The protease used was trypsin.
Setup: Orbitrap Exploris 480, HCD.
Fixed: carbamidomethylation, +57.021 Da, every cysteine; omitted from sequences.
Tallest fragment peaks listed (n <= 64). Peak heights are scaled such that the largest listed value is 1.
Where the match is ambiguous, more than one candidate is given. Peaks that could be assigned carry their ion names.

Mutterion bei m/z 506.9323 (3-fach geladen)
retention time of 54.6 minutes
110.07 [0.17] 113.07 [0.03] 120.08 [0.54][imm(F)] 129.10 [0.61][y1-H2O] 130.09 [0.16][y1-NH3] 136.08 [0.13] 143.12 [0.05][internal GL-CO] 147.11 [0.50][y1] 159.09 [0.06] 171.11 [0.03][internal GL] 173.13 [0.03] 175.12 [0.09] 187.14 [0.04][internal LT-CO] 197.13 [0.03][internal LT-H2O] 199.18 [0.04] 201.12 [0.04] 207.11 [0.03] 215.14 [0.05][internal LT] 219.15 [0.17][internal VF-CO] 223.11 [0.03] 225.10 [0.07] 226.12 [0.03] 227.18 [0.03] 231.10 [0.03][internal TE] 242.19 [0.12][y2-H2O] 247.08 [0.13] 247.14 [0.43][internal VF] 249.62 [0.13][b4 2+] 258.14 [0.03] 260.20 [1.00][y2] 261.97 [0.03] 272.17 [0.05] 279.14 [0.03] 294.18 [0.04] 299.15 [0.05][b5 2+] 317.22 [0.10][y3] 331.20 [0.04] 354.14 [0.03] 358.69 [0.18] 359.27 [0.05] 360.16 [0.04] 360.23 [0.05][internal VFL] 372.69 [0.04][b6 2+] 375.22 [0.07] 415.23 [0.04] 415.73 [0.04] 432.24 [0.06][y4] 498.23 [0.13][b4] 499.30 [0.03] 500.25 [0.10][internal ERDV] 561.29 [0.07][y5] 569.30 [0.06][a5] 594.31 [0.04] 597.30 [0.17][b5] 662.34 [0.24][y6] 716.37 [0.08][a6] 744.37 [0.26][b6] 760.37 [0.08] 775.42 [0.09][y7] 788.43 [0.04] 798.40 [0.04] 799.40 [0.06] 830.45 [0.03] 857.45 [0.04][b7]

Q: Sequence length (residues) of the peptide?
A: 13 residues in total.

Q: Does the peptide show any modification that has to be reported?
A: No, none to report.

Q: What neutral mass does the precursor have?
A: That works out to 1517.775 Da: (m/z − 1.00728) × 3.

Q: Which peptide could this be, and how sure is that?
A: PERDVFLTEDGLK
Assignment confidence: secure